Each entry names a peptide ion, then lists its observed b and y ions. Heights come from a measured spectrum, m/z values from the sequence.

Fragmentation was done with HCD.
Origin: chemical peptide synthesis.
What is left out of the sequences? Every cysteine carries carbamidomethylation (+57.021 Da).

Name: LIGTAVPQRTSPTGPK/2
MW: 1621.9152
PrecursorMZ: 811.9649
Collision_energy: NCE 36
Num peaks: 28
147.11 30 y1
227.18 100 b2
244.17 130 y2
284.20 70 b3
301.19 170 y3
385.24 30 b4
402.23 20 y4
456.28 50 b5
499.29 100 y5
534.79 180 y10^2
555.35 20 b6
584.33 30 y11^2
586.32 20 y6
619.85 20 y12^2
670.37 30 y13^2
687.37 20 y7
698.88 130 y14^2
755.42 80 y15^2
843.47 30 y8
971.53 30 y9
1068.58 999 y10
1124.64 40 b11
1167.65 150 y11
1238.69 120 y12
1322.74 30 b13
1339.73 30 y13
1379.76 70 b14
1396.75 220 y14

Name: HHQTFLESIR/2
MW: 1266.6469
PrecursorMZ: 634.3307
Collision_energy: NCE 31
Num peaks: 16
175.12 100 y1
275.13 579 b2
288.20 10 y2
375.24 110 y3
403.18 40 b3
497.27 10 y8^2
504.28 40 y4
565.80 769 y9^2
617.36 60 y5
651.30 20 b5
764.43 120 y6
865.48 509 y7
893.43 30 b7
980.46 10 b8
993.54 999 y8
1130.60 210 y9

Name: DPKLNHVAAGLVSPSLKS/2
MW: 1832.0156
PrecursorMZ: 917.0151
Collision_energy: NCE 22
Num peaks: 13
454.27 10 b4
531.31 40 y5
618.35 30 y6
800.45 20 b16^2
804.44 20 b7
810.98 60 y16^2
859.50 999 y17^2
864.49 60 b17^2
887.52 20 y9
958.56 10 y10
1029.59 30 y11
1128.66 10 y12
1215.68 20 b12

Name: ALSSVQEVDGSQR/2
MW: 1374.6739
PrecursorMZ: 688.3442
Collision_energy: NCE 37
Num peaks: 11
175.12 240 y1
185.13 569 b2
272.16 100 b3
447.23 999 y4
562.26 340 y5
661.33 360 y6
790.37 609 y7
918.43 699 y8
1017.50 290 y9
1104.53 200 y10
1191.56 440 y11

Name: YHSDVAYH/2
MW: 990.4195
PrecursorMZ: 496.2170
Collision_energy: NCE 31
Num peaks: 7
156.08 999 y1
301.13 619 b2
319.14 190 y2
390.18 80 y3
414.69 420 y7^2
673.29 180 b6
691.30 300 y6

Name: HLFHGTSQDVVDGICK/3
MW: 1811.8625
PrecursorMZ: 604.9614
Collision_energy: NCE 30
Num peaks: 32
147.11 70 y1
251.15 160 b2
268.14 110 b4^2
296.65 130 b5^2
307.14 390 y2
347.18 130 b6^2
390.69 80 b7^2
398.22 70 b3
420.23 10 y3
454.72 110 b8^2
477.25 300 y4
512.24 999 b9^2
535.28 70 b4
561.77 190 b10^2
592.28 410 y5
611.29 50 y11^2
668.82 50 b12^2
691.34 480 y6
693.35 60 b6
697.33 70 b13^2
708.33 20 y13^2
780.38 40 b7
781.87 20 y14^2
790.41 180 y7
838.41 40 y15^2
905.44 280 y8
908.44 20 b8
1023.46 150 b9
1033.50 20 y9
1120.53 80 y10
1122.53 50 b10
1278.60 20 y12

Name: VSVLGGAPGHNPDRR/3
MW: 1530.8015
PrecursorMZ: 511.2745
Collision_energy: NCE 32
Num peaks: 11
175.12 60 y1
187.11 110 b2
286.18 50 b3
331.22 140 y2
474.74 110 y8^2
510.26 30 y9^2
538.77 130 y10^2
567.28 999 y11^2
623.82 719 y12^2
673.36 250 y13^2
716.87 280 y14^2

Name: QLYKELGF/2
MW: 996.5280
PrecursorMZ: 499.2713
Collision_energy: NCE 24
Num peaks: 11
166.09 733 y1
223.11 999 y2
242.15 200 b2
336.19 67 y3
378.70 200 y6^2
465.23 67 y4
593.33 533 y5
756.39 999 y6
775.43 133 b6
832.46 67 b7
869.48 67 y7

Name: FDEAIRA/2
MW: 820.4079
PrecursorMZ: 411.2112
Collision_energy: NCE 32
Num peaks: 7
246.16 100 y2
263.10 230 b2
359.24 210 y3
392.15 30 b3
430.28 420 y4
559.32 929 y5
674.35 999 y6

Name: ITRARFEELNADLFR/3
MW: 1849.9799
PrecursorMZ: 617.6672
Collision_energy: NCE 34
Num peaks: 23
175.12 270 y1
215.14 30 b2
299.69 60 b5^2
322.19 40 y2
371.24 20 b3
435.27 370 y3
437.75 80 b7^2
502.27 110 b8^2
550.30 90 y4
558.81 20 b9^2
615.83 90 b10^2
621.34 150 y5
651.35 40 b11^2
705.36 10 y11^2
708.87 999 b12^2
735.38 170 y6
740.88 60 y12^2
765.41 140 b13^2
838.94 60 b14^2
848.46 130 y7
977.51 50 y8
1106.55 20 y9
1253.62 20 y10

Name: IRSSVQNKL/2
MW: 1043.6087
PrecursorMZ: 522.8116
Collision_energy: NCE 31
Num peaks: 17
132.10 31 y1
260.20 227 y2
270.19 72 b2
272.17 10 b5^2
374.24 93 y3
393.22 10 b7^2
444.26 113 b4
457.26 51 b8^2
466.27 443 y8^2
502.30 21 y4
543.32 721 b5
671.38 999 b6
688.40 124 y6
775.43 31 y7
785.43 762 b7
913.52 72 b8
931.53 21 y8

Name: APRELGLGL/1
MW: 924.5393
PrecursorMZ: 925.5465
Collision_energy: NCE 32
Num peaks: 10
169.10 74 b2
189.12 74 y2
325.20 629 b3
454.24 259 b4
567.32 111 b5
624.35 222 b6
737.43 296 b7
757.46 999 y7
794.45 333 b8
854.51 259 y8